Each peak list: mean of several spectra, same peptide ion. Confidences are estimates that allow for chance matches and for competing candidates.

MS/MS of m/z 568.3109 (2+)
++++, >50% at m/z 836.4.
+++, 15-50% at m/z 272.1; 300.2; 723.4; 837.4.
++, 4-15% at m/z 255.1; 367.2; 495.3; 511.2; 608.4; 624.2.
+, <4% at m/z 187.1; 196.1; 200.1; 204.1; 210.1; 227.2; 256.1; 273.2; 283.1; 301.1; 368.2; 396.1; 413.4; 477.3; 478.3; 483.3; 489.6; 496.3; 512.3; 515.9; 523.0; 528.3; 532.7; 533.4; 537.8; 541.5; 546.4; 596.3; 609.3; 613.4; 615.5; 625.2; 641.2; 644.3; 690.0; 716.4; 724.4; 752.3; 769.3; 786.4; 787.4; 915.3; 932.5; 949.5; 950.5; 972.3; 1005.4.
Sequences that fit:
  WILDIQYGK (confidence 0.99)
Formula: C55H82N12O14 | Share of listed intensity explained: 73% | Cleavages seen: 7 of 8 | Source protein: Branched-chain-amino-acid aminotransferase, mitochondrial (eca39, O14370)
Matched peaks:
204.1 y2+
272.1 a2+
300.2 b2+
367.2 y3+
368.2 y3+ 13C
413.4 b3+
478.3 y4-NH3+
495.3 y4+
496.3 y4+ 13C
528.3 b4+
608.4 y5+
609.3 y5+ 13C
723.4 y6+
724.4 y6+ 13C
769.3 b6+
836.4 y7+
837.4 y7+ 13C
949.5 y8+
950.5 y8+ 13C

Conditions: Organism: Schizosaccharomyces pombe. Fragmentation | CID. Fragments were measured at unit resolution, so match them within 0.5 m/z.